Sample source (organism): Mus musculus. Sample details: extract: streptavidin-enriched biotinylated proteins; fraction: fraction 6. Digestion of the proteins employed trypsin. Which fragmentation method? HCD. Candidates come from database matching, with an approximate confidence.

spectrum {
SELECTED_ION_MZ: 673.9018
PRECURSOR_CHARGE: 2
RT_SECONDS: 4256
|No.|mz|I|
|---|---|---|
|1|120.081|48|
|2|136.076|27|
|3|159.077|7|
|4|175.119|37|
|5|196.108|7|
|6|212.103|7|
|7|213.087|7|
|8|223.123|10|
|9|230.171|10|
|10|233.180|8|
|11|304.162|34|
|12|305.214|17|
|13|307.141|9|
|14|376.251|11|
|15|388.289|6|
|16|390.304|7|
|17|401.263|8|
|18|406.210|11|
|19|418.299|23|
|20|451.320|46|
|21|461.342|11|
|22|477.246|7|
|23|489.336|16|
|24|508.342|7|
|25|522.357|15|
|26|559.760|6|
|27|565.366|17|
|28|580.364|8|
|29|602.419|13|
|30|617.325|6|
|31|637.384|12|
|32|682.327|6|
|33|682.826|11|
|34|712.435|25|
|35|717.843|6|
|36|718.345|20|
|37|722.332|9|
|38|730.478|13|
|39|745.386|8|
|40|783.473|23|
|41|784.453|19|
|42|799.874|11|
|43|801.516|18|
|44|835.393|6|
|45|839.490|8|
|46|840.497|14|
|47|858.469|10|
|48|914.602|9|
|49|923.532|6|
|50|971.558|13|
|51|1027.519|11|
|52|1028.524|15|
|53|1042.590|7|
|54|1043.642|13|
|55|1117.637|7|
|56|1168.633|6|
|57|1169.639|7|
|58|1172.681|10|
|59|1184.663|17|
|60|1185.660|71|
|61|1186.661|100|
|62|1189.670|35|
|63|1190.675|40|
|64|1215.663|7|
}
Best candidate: (tmtpro)-ALLQALEER (0.99)
Modifications: a TMTpro tag on the N-terminus
Calculated mass: 1345.7890 Da
Mass error: +0.0 ppm
Explained intensity: 23%
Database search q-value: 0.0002
Protein's organism: Mus musculus
Precursor neutral mass: 1345.789 Da
Peak identities:
m/z 175.119: y1
m/z 304.162: y2
m/z 305.214: tag ion
m/z 376.251: b1
m/z 461.342: a2
m/z 489.336: b2
m/z 602.419: b3
m/z 617.325: y5
m/z 730.478: b4
m/z 745.386: y6
m/z 801.516: b5
m/z 858.469: y7
m/z 914.602: b6
m/z 971.558: y8
m/z 1043.642: b7
m/z 1172.681: b8